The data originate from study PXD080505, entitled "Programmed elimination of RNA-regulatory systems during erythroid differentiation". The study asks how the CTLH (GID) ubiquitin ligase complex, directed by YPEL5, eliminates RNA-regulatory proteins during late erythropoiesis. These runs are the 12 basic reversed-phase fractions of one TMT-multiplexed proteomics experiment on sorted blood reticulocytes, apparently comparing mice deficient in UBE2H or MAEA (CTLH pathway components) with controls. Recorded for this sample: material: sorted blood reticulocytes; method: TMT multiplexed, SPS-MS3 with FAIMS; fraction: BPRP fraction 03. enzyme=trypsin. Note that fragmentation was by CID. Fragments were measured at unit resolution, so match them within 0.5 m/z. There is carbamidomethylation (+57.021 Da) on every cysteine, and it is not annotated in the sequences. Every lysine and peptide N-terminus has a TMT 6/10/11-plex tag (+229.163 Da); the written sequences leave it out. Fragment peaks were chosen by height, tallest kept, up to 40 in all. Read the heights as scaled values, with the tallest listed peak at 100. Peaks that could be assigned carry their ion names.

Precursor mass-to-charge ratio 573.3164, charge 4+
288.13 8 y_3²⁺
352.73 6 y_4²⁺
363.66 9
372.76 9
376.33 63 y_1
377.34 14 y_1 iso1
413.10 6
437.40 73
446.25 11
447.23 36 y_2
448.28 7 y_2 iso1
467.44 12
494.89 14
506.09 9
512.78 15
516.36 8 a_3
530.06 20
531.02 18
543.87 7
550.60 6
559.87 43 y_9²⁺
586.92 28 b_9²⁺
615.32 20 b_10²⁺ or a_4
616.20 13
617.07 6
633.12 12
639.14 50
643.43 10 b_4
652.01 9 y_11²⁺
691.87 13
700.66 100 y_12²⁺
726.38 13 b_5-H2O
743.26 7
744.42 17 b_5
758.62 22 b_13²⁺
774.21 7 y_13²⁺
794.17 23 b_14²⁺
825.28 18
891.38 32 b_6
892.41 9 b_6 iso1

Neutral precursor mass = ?
2289.236 Da, from (m/z − 1.00728) × 4.

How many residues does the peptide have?
Residue count: 18.

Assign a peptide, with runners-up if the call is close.
EQGVTFPAIGSQAAEQAK
Posterior probability: 0.99

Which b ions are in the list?
b4, b5, b6, b9, b13 and b14.

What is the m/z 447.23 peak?
mz=447.23; ion=y_2; description=the last 2 residues (AK), charge 1+